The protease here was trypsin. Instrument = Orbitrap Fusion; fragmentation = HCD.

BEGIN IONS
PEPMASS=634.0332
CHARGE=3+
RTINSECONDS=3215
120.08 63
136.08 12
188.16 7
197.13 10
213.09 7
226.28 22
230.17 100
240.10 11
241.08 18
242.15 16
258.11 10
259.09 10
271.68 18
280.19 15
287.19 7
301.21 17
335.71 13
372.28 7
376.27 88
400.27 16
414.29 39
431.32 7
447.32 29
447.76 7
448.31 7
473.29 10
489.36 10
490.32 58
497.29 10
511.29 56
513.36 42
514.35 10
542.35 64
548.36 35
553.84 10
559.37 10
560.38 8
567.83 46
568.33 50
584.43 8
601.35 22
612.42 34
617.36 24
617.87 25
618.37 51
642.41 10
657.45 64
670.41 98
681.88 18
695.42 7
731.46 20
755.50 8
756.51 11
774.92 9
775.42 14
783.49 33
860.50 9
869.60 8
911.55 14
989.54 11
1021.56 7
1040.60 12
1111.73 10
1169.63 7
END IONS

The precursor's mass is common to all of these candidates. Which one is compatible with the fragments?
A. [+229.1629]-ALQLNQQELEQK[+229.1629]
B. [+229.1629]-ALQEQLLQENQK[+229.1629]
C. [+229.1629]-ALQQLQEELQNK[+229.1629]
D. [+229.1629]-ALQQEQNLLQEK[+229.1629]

C, [+229.1629]-ALQQLQEELQNK[+229.1629]. The matched b and y ions number 4 for A, 5 for B, 14 for C and 5 for D.

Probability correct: 99%
Labelled peaks:
  230.17 tag ion
  301.21 b1+
  376.27 y1+
  414.29 b2+
  473.29 y2-NH3+
  490.32 y2+
  514.35 a3+
  542.35 b3+
  601.35 y3-NH3+
  618.37 y3+
  642.41 a4+
  670.41 b4+
  731.46 y4+
  755.50 a5+
  783.49 b5+
  860.50 y5+
  911.55 b6+
  989.54 y6+
  1040.60 b7+
  1169.63 b8+